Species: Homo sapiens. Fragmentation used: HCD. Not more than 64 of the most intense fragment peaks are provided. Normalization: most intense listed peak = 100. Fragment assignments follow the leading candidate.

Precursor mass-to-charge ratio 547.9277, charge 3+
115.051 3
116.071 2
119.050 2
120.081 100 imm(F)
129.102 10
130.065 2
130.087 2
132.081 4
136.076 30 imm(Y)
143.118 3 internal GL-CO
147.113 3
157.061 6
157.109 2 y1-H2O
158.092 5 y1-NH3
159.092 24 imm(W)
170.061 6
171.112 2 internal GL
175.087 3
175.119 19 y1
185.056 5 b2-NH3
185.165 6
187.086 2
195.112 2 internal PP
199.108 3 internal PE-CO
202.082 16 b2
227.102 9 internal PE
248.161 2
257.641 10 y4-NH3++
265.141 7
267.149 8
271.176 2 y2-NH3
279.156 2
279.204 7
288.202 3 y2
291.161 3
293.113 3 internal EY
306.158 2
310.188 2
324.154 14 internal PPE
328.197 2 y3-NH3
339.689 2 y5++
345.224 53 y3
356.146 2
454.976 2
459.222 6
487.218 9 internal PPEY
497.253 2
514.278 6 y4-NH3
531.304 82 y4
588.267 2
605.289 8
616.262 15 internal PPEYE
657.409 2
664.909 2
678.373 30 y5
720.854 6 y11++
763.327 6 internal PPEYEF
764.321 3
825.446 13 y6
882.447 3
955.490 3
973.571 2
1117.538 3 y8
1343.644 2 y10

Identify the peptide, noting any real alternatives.
SNPPEYEFFWGLR
How sure: confident, 99%

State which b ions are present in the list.
b2.

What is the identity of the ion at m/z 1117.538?
m/z 1117.538, ion y8, the last 8 residues (YEFFWGLR), charge 1+.